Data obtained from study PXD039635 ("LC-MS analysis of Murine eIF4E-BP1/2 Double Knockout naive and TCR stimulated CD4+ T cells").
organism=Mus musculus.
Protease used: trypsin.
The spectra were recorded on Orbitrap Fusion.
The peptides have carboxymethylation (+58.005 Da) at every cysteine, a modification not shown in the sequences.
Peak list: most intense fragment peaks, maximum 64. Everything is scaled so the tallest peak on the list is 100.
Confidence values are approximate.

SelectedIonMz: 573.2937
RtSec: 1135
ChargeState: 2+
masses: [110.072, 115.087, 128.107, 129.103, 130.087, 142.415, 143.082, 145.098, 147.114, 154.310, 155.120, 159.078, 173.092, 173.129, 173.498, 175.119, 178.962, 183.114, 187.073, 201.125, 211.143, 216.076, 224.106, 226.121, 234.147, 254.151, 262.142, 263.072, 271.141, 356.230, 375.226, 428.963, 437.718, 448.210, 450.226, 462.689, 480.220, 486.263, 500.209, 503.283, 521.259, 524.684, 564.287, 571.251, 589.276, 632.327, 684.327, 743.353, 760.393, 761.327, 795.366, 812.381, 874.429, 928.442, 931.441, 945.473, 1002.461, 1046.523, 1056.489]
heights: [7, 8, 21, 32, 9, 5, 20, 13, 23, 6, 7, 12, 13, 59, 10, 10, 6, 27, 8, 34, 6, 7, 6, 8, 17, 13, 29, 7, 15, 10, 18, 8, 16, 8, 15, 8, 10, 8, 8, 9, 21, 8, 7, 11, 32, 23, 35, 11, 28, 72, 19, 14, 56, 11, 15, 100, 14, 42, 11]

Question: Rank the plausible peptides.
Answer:
1. VTANQEQIDK (confidence 99%)

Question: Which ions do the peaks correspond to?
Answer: y1-H2O 129.103; y1-NH3 130.087; TA-CO internal 145.098; y1 147.114; TA internal 173.092; a2 173.129; b2-H2O 183.114; b2 201.125; b3-H2O 254.151; y2 262.142; y3 375.226; y7++ 437.718; y4-NH3 486.263; y4 503.283; prec-H2O++ 564.287; y5 632.327; y6-NH3 743.353; y6 760.393; y7 874.429; y8-NH3 928.442; y8 945.473; y9 1046.523